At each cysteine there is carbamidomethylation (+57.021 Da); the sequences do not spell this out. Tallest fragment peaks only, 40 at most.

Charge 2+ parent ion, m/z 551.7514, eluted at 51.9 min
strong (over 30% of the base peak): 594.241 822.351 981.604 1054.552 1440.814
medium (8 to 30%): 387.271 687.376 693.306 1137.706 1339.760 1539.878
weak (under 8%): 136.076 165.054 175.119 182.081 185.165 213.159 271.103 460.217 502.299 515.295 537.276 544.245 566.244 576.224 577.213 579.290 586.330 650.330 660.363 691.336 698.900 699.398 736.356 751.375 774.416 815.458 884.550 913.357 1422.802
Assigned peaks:
182.081 y1 +Y
271.103 b2 +[Formyl]-NQ
594.241 b4 +WH
693.306 b5 +V
822.351 b6 +E
577.213 b4-NH3
566.244 a4
136.076 immonium Y
Candidate: [Formyl]-NQWHVEVY - 0.90
Modified residues: formylation on the N-terminus | Formula: C51H67N13O15 | Precursor error: +0.3 ppm | Bond coverage: 5 of 7 | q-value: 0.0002 | Stretches of unproven order: N1-Q2, W3-H4

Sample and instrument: Sample origin: Chlamydomonas reinhardtii. Recorded for this sample: material: cells, membrane-enriched pellet; treatment: control (UV-B blocked); time: 16 h; medium: High Salt Medium. Digestion enzyme: trypsin. Spectra from Q Exactive HF.